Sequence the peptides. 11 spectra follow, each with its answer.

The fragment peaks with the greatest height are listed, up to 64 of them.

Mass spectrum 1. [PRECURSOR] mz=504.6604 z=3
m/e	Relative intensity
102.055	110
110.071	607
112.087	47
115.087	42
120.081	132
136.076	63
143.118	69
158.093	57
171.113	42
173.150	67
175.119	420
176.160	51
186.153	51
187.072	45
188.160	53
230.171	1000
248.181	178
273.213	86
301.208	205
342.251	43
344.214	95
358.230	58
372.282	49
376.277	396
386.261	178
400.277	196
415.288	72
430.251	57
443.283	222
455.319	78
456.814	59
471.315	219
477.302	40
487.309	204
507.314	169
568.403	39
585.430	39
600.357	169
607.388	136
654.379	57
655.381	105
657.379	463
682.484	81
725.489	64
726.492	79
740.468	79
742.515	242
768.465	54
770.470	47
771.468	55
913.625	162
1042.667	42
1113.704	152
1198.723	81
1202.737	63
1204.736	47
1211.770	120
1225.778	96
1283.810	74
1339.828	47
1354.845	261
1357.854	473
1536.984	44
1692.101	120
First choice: (tmt)-AVAEGIPK(tmt)LR - 99%
Formula: C63[13C]8H124N16[15N]2O17 | Matched intensity: 40% | Bond coverage: 7 of 9
Annotation:
230.171  intact tag
657.379  b_5
175.119  y_1
742.515  y_4
471.315  b_3
301.208  b_1
400.277  b_2
600.357  b_4
1211.770  y_9
102.055  immonium E
273.213  a_1
725.489  y_4-NH3
456.814  y_6^2
158.093  y_1-NH3
372.282  a_2
112.087  immonium R-NH3
770.470  b_6
568.403  int IPK(tmt)

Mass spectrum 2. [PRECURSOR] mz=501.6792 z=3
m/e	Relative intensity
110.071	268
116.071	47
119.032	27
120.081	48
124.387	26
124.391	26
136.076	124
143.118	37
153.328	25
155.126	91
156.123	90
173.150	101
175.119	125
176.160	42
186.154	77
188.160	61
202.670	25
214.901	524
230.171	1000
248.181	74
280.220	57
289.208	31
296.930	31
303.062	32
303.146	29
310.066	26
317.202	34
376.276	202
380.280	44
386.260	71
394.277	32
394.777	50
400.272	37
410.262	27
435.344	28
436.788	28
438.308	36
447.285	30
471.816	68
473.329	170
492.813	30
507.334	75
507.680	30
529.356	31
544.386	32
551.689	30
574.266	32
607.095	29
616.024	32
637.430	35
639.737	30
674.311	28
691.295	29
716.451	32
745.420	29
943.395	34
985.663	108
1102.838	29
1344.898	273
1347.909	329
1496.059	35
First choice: (tmt)-SVIVAAK(tmt)K(tmt) - 90%
Formula: C61[13C]12H130N13[15N]3O16 | Matched intensity: 27% | Bond coverage: 5 of 7
Annotation:
230.171  intact tag
376.276  y_1
438.308  y_4^2
317.202  b_1
394.277  y_3-NH3^2
544.386  y_6^2
529.356  b_3
289.208  a_1

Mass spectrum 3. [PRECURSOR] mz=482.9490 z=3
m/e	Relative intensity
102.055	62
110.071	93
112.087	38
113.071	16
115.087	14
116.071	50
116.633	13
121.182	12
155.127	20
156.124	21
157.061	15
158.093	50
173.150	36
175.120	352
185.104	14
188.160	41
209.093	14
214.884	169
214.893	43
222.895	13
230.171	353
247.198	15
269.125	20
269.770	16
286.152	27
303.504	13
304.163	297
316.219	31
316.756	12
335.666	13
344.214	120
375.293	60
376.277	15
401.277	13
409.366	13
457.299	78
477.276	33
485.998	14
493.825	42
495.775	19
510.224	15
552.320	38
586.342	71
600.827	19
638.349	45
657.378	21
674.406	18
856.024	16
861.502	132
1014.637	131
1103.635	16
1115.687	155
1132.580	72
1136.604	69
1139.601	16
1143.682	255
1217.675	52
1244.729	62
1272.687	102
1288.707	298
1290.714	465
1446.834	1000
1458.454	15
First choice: (tmt)-NLEAK(tmt)EER - 99%
Formula: C56[13C]8H109N15[15N]2O20 | Matched intensity: 61% | Bond coverage: 7 of 7
Annotation:
1446.834  p
230.171  intact tag
175.120  y_1
304.163  y_2
1143.682  b_6
1115.687  a_6
861.502  y_5
1014.637  b_5
344.214  b_1
457.299  b_2
586.342  b_3
102.055  immonium E
158.093  y_1-NH3
112.087  immonium R-NH3
552.320  y_7^2
477.276  p-NH3^3
316.219  a_1
286.152  y_2-H2O
657.378  b_4
495.775  y_6^2
1103.635  y_7

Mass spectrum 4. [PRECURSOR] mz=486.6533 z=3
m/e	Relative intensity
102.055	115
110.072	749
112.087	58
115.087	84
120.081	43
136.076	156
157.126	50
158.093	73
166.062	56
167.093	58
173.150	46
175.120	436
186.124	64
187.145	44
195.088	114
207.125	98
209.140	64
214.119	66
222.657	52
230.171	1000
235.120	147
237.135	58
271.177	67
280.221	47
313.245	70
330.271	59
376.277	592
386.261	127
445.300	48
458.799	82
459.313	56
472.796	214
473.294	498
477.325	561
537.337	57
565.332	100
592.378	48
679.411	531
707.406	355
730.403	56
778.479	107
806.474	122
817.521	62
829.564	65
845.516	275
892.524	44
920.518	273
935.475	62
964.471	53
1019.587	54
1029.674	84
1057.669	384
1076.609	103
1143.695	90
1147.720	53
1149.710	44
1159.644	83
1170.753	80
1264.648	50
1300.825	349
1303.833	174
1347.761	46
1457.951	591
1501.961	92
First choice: (tmt)-K(tmt)EEVLILR - 98%
Formula: C61[13C]8H122N14[15N]2O17 | Matched intensity: 33% | Bond coverage: 5 of 7
Annotation:
230.171  intact tag
1457.951  p
175.120  y_1
1057.669  b_5
845.516  b_3
472.796  b_4^2
102.055  immonium E
1029.674  a_5
1170.753  b_6
158.093  y_1-NH3
271.177  y_2-NH3
817.521  a_3
112.087  immonium R-NH3

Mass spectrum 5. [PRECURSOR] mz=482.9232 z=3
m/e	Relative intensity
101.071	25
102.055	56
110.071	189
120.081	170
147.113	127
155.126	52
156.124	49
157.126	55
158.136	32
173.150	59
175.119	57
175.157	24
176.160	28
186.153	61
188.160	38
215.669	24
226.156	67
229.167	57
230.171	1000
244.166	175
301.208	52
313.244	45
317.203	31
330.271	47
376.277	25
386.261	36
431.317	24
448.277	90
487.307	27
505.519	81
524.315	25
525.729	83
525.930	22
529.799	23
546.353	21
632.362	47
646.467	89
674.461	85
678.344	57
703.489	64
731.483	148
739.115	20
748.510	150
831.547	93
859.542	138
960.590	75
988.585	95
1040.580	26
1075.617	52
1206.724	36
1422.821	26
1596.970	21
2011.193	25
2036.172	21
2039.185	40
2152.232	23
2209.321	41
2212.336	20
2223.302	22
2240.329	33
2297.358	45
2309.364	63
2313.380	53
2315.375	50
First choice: (tmt)-AFPSHSESSIR - 90%
Formula: C60[13C]4H100N17[15N]O20 | Matched intensity: 37% | Bond coverage: 5 of 10
Annotation:
230.171  intact tag
110.071  immonium H
120.081  immonium F
448.277  b_2
678.344  y_6
175.119  y_1
102.055  immonium E
301.208  b_1
632.362  b_4

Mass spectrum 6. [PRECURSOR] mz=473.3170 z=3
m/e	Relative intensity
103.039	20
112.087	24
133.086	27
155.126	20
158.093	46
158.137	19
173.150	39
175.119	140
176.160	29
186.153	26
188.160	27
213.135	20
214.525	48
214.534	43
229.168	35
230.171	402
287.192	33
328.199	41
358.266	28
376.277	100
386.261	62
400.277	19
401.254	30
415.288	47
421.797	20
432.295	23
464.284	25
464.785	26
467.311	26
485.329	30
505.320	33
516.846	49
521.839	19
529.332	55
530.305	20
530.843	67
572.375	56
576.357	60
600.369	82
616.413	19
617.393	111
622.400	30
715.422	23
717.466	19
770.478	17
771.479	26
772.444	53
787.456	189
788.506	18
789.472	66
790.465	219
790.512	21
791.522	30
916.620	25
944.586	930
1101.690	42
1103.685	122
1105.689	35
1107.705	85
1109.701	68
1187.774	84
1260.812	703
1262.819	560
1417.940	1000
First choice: (tmt)-GVVK(tmt)AEK(tmt) - 90%
Formula: C56[13C]12H119N12[15N]3O16 | Matched intensity: 29% | Bond coverage: 6 of 6
Annotation:
1417.940  p
230.171  intact tag
376.277  y_1
386.261  b_2
576.357  y_3
516.846  y_5^2
505.320  y_2
287.192  b_1
485.329  b_3
358.266  a_2
467.311  y_4^2
421.797  b_4^2
521.839  b_6^2

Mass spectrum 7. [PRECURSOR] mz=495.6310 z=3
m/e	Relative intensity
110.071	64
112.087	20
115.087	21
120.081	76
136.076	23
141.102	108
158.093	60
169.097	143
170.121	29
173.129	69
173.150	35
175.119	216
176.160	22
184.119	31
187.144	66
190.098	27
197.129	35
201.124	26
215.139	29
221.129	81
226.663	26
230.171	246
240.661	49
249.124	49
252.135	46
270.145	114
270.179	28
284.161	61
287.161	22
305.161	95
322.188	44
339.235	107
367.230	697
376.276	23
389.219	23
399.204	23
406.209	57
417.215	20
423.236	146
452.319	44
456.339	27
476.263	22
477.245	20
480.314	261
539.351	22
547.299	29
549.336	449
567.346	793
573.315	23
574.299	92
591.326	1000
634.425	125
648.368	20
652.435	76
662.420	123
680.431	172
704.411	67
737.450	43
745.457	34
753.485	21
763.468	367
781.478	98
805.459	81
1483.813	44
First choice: (tmt)-HISLTLPATFR - 99%
Formula: C66[13C]4H114N17[15N]O17 | Matched intensity: 91% | Bond coverage: 9 of 10
Annotation:
591.326  y_5
567.346  b_3
367.230  b_1
549.336  b_3-H2O
763.468  b_5-H2O
480.314  b_2
230.171  intact tag
175.119  y_1
680.431  b_4
423.236  y_3
169.097  int PA
662.420  b_4-H2O
270.145  int PAT
141.102  int PA-CO
339.235  a_1
781.478  b_5
305.161  y_2-NH3
574.299  y_5-NH3
221.129  int TF-CO
805.459  y_7
652.435  a_4
120.081  immonium F
173.129  int IS-CO
704.411  y_6
187.144  int LT-CO
110.071  immonium H
158.093  y_1-NH3
406.209  y_3-NH3
249.124  int TF
240.661  b_2^2
252.135  int PAT-H2O
452.319  a_2
322.188  y_2
197.129  int LT-H2O
184.119  b_1^2
215.139  int LT
201.124  int IS
573.315  y_5-H2O
539.351  a_3
287.161  y_5-H2O^2
476.263  y_4-H2O
753.485  a_5
477.245  y_4-NH3
417.215  int PATF
112.087  immonium R-NH3

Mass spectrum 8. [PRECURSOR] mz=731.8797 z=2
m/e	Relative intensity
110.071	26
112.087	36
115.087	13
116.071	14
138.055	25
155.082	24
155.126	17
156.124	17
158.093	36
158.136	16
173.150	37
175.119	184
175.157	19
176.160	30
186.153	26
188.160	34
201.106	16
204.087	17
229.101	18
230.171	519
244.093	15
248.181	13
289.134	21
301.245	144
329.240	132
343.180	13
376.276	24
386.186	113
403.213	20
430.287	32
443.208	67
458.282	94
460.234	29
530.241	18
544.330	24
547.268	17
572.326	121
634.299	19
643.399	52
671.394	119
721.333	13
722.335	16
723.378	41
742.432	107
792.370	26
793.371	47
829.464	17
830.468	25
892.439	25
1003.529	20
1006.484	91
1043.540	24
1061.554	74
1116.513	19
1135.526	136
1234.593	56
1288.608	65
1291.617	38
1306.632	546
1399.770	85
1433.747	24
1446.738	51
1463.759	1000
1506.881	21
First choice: (tmt)-VENVASSSGPMR - 99%
Formula: C57[13C]4H104N17[15N]O21S | Matched intensity: 42% | Bond coverage: 10 of 11
Annotation:
230.171  intact tag
175.119  y_1
301.245  a_1
329.240  b_1
572.326  b_3
671.394  b_4
386.186  y_3-NH3
742.432  b_5
458.282  b_2
443.208  y_4-NH3
643.399  a_4
158.093  y_1-NH3
112.087  immonium R-NH3
430.287  a_2
460.234  y_4
792.370  y_8
544.330  a_3
289.134  y_2-NH3
403.213  y_3
1003.529  b_8
634.299  y_6
1116.513  y_11-H2O
530.241  y_5-NH3
547.268  y_5
829.464  b_6
721.333  y_7

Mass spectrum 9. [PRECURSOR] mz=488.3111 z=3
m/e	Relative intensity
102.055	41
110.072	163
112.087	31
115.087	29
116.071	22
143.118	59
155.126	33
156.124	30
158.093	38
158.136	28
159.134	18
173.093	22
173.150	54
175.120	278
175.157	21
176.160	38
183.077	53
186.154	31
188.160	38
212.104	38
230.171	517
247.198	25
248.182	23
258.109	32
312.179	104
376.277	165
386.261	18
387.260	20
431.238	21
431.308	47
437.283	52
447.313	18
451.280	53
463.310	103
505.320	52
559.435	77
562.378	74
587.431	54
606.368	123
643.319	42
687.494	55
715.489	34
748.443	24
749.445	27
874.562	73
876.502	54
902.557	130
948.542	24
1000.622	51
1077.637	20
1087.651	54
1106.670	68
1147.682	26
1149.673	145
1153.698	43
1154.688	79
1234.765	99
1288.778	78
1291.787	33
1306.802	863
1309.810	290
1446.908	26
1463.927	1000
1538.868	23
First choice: (tmt)-K(tmt)QGEVSK(tmt) - 90%
Formula: C56[13C]12H118N13[15N]3O18 | Matched intensity: 23% | Bond coverage: 5 of 6
Annotation:
230.171  intact tag
376.277  y_1
463.310  y_2
559.435  a_1
562.378  y_3
687.494  a_2
1087.651  b_6
876.502  y_6
587.431  b_1
451.280  b_4^2
1000.622  b_5
102.055  immonium E
715.489  b_2
748.443  y_5

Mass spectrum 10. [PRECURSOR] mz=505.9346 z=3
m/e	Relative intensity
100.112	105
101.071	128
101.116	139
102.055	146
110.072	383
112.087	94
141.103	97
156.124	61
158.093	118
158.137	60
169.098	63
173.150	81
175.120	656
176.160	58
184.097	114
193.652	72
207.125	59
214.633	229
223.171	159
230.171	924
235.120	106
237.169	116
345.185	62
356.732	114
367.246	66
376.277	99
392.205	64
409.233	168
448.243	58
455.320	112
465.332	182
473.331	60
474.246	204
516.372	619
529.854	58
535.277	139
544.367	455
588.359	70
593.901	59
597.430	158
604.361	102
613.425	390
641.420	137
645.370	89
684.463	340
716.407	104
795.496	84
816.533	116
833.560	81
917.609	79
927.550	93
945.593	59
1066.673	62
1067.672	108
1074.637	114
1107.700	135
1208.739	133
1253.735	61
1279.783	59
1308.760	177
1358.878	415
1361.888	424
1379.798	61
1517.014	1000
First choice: (tmt)-SMSHQAAIASQR - 90%
Formula: C59[13C]4H107N20[15N]O20S | Matched intensity: 24% | Bond coverage: 5 of 11
Annotation:
230.171  intact tag
175.120  y_1
110.072  immonium H
535.277  b_3
101.071  immonium Q
158.093  y_1-NH3
716.407  y_7
112.087  immonium R-NH3
645.370  y_6
448.243  b_2

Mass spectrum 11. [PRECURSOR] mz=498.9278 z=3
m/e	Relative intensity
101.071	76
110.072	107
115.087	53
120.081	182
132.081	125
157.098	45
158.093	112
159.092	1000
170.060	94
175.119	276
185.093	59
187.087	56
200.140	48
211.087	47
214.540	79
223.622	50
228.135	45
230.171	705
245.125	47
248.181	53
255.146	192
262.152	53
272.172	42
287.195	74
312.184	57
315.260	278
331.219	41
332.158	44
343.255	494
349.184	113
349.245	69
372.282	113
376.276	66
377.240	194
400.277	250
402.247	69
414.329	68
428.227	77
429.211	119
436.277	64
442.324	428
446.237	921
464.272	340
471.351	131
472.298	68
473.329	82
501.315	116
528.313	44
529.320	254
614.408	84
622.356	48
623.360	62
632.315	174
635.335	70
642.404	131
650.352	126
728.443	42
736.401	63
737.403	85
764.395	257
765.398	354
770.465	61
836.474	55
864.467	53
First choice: (tmt)-FSWNVWPSSR - 99%
Formula: C68[13C]4H100N17[15N]O17 | Matched intensity: 52% | Bond coverage: 9 of 9
Annotation:
159.092  immonium W
446.237  y_4
230.171  intact tag
464.272  b_2
175.119  y_1
764.395  b_4
377.240  b_1
120.081  immonium F
632.315  y_5
650.352  b_3
429.211  y_4-NH3
349.184  y_3
158.093  y_1-NH3
428.227  y_4-H2O
349.245  a_1
436.277  a_2
736.401  a_4
185.093  int PS
262.152  y_2
223.622  y_4^2
622.356  a_3
245.125  y_2-NH3
157.098  int PS-CO
332.158  y_3-NH3

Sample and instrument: This one is from Homo sapiens. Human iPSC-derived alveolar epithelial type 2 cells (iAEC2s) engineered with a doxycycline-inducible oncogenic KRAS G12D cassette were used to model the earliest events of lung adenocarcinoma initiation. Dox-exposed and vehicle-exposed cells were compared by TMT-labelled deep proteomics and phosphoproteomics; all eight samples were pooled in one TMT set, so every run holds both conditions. Proteolysis was carried out with trypsin. Tandem mass spectra were obtained on Q Exactive HF-X. These are deconvoluted peaks, so an ion of higher charge, the precursor included, can appear at its 1+ m/z.